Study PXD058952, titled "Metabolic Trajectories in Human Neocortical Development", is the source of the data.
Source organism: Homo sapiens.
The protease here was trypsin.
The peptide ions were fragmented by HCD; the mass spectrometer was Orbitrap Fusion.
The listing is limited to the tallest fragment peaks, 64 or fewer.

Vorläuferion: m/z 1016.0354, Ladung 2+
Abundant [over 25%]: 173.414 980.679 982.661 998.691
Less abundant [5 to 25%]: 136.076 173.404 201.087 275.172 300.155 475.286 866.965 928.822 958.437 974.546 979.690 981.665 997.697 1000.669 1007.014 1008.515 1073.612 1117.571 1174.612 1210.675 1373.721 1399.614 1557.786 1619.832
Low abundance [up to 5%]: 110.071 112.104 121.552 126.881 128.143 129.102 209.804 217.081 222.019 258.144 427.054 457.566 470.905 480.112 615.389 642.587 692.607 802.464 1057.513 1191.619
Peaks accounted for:
| m/z | ion |
|---|---|
| 110.071 | H immonium |
| 129.102 | y1-H2O |
| 136.076 | Y immonium |
| 201.087 | b2 |
| 258.144 | y2-NH3 |
| 275.172 | y2 |
| 300.155 | b3 |
| 475.286 | y4 |
| 958.437 | b8 |
| 974.546 | y9 |
| 1007.014 | precursor-H2O++ |
| 1057.513 | b9 |
| 1073.612 | y10 |
| 1210.675 | y11 |
| 1373.721 | y12 |
Peptide candidates:
- AEVIMNYHVGETVLSLQK - 0.90
Modifications: none; Explained intensity: 20%; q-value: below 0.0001; From protein: Splicing factor 3B subunit 3 (SF3B3, Q15393); Organism: Homo sapiens; Order taken from the database: A1-E2, I4-N6, G10-L14, S15-L16, Q17-K18